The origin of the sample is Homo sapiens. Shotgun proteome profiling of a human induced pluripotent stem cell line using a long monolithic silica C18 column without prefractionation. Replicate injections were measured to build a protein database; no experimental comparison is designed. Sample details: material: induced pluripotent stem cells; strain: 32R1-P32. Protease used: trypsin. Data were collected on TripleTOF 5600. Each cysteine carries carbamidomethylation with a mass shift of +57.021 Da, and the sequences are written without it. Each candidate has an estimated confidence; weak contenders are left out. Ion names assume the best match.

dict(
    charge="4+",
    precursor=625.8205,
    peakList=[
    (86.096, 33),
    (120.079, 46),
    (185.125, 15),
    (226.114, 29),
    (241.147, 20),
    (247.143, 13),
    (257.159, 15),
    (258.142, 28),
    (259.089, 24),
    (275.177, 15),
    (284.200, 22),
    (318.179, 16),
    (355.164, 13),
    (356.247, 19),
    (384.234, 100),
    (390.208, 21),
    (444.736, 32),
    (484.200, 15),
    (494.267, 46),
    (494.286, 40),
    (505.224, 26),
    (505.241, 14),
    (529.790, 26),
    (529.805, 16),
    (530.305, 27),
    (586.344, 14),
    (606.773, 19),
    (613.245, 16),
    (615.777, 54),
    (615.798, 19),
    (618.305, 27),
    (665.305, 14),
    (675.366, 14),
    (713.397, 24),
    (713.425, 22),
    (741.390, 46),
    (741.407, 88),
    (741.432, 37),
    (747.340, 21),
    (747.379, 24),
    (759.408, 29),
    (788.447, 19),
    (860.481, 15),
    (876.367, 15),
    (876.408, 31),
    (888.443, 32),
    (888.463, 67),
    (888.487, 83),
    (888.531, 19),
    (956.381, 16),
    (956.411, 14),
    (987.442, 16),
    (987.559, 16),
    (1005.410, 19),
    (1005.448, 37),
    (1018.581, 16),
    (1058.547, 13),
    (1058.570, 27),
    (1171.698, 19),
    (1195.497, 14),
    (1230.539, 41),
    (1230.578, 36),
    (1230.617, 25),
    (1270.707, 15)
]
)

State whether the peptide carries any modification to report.
No modifications to list.

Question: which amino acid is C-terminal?
Lysine, i.e. K.

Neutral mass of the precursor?
2499.253 Da, the result of (m/z minus 1.00728) times 4.

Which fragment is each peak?
- y4, 505.22
- y5 +L, 618.31
- y6 +E, 747.34
- y7 +E, 876.41
- y8 +E, 1005.45
- y10 +PQ, 1230.54
- y10++, 615.78
- y11++ +V, 665.31
- b3 +RNI, 384.23
- b4++ +P, 241.15
- b6 +PY, 741.41
- b7 +F, 888.46
- b7++, 444.74
- b8 +V, 987.56
- b8++, 494.27
- b9 +A, 1058.57
- b9++, 529.79
- b10++ +L, 586.34
- b11 +V, 1270.71
- y2-H2O, 257.16
- y2-NH3, 258.14
- y8-H2O, 987.44
- y10-H2O++, 606.77
- a3, 356.25
- int. FV, 247.14
- int. EE, 259.09
- int. FVA, 318.18
- int. PQEE, 484.20
- int. PPYF, 505.24
- int. PQEEE, 613.25
- imm L/I, 86.10
- imm F, 120.08

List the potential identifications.
RNIPPYFVALVPQEEELDDQK, 99%